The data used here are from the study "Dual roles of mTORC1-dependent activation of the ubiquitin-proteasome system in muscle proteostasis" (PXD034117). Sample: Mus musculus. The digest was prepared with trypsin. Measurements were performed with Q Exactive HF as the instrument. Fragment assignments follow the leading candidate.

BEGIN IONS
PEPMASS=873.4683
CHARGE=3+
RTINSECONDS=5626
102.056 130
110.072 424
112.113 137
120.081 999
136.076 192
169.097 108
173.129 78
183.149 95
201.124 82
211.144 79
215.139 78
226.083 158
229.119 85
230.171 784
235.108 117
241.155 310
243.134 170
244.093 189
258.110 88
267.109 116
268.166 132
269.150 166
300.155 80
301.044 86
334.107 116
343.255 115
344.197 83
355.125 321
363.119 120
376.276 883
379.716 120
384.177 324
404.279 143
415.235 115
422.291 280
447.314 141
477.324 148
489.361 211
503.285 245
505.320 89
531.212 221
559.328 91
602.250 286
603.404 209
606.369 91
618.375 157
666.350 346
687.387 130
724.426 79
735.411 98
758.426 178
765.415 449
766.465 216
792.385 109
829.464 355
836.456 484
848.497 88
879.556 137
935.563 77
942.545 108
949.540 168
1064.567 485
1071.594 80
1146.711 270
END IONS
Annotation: y1 at 376.276, y2 at 477.324, y3 at 606.369, y4 at 735.411, y5 at 848.497, b3 at 559.328, b4 at 687.387, b5 at 758.426, b6 at 829.464, b7 at 942.545, b8 at 1071.594, E immonium at 102.056, whole tag at 230.171
Sequence: [+229.1629]-SELQAALEEAEGALELEETK[+229.1629] (prob. 0.99)
PTMs: a TMT 6/10/11-plex tag on the N-terminus and a TMT 6/10/11-plex tag on K20 | Matched intensity: 24% | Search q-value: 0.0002 | Protein's organism: Mus musculus | Residues the ladder does not order: S1-L3, E9-E15